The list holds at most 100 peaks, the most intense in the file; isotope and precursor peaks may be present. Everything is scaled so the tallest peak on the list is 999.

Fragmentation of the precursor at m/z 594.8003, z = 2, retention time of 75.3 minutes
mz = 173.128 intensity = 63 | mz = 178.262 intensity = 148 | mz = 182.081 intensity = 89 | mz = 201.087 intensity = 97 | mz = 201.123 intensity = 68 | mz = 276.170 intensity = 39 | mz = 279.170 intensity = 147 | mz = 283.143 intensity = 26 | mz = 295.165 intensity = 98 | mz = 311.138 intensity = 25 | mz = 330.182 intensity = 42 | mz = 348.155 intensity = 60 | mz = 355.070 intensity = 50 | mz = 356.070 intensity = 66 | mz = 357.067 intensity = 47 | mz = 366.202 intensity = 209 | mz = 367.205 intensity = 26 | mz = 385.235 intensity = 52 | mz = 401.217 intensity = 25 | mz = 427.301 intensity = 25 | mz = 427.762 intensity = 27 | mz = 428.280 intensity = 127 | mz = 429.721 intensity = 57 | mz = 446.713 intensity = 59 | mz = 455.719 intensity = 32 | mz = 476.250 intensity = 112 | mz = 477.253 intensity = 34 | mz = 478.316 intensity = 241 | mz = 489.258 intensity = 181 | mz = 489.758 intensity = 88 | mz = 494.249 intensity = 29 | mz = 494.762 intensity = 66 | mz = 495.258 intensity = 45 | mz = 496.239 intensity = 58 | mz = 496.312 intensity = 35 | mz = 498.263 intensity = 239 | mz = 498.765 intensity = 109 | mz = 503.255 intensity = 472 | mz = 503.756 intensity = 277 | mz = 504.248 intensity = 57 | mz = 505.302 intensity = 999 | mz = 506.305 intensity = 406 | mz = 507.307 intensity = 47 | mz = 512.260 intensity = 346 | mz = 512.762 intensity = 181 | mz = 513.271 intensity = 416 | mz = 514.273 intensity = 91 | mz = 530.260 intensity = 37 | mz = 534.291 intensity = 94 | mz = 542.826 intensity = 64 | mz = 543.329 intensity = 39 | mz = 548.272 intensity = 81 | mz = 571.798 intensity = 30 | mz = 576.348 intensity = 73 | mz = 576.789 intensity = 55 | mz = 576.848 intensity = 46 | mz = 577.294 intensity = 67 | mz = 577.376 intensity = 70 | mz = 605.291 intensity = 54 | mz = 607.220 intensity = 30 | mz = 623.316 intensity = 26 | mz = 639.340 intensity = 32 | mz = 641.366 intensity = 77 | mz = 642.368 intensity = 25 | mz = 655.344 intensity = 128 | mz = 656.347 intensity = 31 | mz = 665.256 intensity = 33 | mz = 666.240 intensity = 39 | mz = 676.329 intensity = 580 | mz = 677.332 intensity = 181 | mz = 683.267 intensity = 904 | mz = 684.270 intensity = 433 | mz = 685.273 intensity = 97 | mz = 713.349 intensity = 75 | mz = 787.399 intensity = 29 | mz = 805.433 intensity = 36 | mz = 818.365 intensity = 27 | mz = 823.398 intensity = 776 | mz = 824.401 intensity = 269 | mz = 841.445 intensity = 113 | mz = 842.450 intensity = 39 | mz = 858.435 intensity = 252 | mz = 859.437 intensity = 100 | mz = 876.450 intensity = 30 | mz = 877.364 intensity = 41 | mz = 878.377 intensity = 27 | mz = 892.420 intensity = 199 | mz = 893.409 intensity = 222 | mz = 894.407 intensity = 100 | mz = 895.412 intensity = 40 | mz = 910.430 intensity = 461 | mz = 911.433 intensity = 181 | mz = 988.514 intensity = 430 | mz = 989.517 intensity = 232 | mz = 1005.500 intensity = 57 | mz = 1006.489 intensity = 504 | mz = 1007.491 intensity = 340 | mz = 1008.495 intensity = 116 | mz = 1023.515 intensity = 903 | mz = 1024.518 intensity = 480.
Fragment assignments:
173.13: internal-SL-28
201.09: b2
201.12: internal-SL
276.17: internal-FK
279.17: y2
348.16: b3
366.20: y3
367.21: y3 iso1
446.71: b8-18^2
455.72: b8^2
476.25: b4
477.25: b4 iso1
494.76: y8^2
495.26: y4-18
503.26: b9-18^2
503.76: b9-18^2 iso1
512.26: b9^2
512.76: b9^2 iso1
513.27: y4
514.27: y4 iso1
577.29: a5
605.29: b5
676.33: b6
677.33: b6 iso1
713.35: y6
823.40: b7
824.40: b7 iso1
841.45: y7
842.45: y7 iso1
892.42: b8-18
893.41: b8-17
894.41: b8-17 iso1
895.41: b8-17 iso2
910.43: b8
911.43: b8 iso1
988.51: y8
989.52: y8 iso1
1005.50: b9-18
1006.49: b9-17
1007.49: b9-17 iso1
1008.50: b9-17 iso2
1023.52: b9
1024.52: b9 iso1
Shortlist:
- AEFKEAFSLF, secure
PTMs: none
Monoisotopic mass: 1187.5863 Da
Precursor error: -0.2 ppm
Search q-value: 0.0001
Protein match: Calmodulin-1 (CALM1, P0DP23)
Location: 11-20

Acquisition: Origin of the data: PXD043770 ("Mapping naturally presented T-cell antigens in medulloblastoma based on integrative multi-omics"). The sample was obtained from Homo sapiens. Recorded for this sample: material: brain tumor tissue; clinical group: medulloblastoma; extract: HLA class I immunoprecipitation (W6/32). Note that the peptides were measured with no protease digestion. Fragment spectra were generated by CID and measured on Orbitrap Fusion Lumos.